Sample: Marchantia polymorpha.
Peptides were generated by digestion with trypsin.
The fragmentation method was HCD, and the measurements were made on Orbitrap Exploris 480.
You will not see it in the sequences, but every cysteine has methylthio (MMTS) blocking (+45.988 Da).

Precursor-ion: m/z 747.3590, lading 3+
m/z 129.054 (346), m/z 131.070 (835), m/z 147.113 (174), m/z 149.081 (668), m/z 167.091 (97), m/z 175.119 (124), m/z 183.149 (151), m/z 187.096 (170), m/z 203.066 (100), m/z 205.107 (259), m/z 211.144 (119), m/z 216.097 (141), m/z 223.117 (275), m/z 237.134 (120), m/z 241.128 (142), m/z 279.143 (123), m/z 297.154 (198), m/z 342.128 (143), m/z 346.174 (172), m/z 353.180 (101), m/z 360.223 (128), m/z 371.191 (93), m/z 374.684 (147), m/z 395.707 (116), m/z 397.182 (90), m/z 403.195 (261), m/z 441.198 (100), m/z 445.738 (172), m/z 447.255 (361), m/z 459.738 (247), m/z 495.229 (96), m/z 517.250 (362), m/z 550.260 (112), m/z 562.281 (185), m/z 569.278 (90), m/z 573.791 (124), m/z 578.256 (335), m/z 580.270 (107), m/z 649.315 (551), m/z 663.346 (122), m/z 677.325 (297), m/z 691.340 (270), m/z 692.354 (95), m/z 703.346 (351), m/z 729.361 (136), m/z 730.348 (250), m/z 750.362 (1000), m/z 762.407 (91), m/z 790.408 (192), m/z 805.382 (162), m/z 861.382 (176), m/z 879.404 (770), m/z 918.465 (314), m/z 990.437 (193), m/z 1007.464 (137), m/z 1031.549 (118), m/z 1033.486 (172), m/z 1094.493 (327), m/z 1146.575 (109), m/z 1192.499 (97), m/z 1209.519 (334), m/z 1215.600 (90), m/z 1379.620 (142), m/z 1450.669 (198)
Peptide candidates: {"LPEDVHVAGIDSQETSDSGGVK": "99%"}
Modified residues: none; Chemical formula: C93H150N26O38; Precursor mass error: -2.3 ppm; From protein: Uncharacterized protein (AXG93_163s1270, A0A176VCA7); Protein's organism: Marchantia polymorpha
Peak assignments: 147.113 y_1, 183.149 a_2, 203.066 internal DS, 211.144 b_2, 216.097 internal SQ, 237.134 internal VH, 342.128 internal PED, 346.174 b_6^2, 360.223 y_4, 395.707 b_7^2, 441.198 internal PEDV, 447.255 y_5, 459.738 b_9^2, 495.229 y_10-H2O^2, 562.281 y_6, 573.791 b_11^2, 578.256 internal PEDVH, 649.315 y_7, 663.346 a_6, 677.325 internal PEDVHV, 691.340 b_6, 750.362 y_8, 762.407 a_7, 790.408 b_7, 879.404 y_9, 918.465 b_9, 990.437 y_10-NH3, 1007.464 y_10, 1031.549 b_10, 1094.493 y_11, 1146.575 b_11, 1192.499 y_12-NH3, 1209.519 y_12, 1215.600 b_12-H2O, 1379.620 y_14, 1450.669 y_15